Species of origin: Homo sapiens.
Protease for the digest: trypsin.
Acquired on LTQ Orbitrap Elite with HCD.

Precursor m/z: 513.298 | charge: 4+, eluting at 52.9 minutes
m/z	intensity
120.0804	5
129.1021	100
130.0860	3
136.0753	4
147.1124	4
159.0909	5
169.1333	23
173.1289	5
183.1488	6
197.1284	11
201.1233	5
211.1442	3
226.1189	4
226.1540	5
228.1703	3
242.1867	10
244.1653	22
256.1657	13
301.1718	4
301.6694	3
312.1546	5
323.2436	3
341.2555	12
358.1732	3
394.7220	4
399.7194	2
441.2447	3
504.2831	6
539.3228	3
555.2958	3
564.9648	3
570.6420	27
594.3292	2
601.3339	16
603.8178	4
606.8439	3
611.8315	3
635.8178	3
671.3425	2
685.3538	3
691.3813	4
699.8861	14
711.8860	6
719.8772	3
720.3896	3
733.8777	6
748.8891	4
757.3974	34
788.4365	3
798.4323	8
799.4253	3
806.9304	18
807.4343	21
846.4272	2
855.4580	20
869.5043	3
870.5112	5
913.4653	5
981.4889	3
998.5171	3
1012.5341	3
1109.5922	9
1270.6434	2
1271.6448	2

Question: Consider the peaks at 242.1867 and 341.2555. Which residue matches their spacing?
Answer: Observed 99.0688, residue mass 99.0684, matched to valine (V).

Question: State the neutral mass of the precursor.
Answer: In daltons, 2049.163, from (m/z − 1.00728) × 4.

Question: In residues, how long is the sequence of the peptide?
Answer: It has 17 residues.

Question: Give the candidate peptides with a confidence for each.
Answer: IKVPVDWNRVNKPPYPK
Reliability: almost certain

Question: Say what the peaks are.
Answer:
147.1124 y1
244.1653 y2
504.2831 y4
601.3339 y5
301.1718 y5^2
606.8439 y10^2
699.8861 y11^2
757.3974 y12^2
806.9304 y13^2
855.4580 y14^2
570.6420 y14^3
242.1867 b2
341.2555 b3
441.2447 b11^3
129.1021 y1-H2O
130.0860 y1-NH3
226.1540 y2-H2O
691.3813 y11-NH3^2
748.8891 y12-NH3^2
323.2436 b3-H2O
211.1442 b4-NH3^2
169.1333 int(VP-CO)
197.1284 int(VP)
228.1703 int(KV)
312.1546 int(PVD)
358.1732 int(PPY)
136.0753 Imm-Y
159.0909 Imm-W
807.4343 y13^2 isotope

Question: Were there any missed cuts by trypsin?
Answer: missed=2; after K2 and R9.

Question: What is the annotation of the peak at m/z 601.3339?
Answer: The peak at m/z 601.3339 is the ion y5, which here means the last 5 residues (PPYPK), charge 1+.

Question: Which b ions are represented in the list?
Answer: b2, b3 and b11.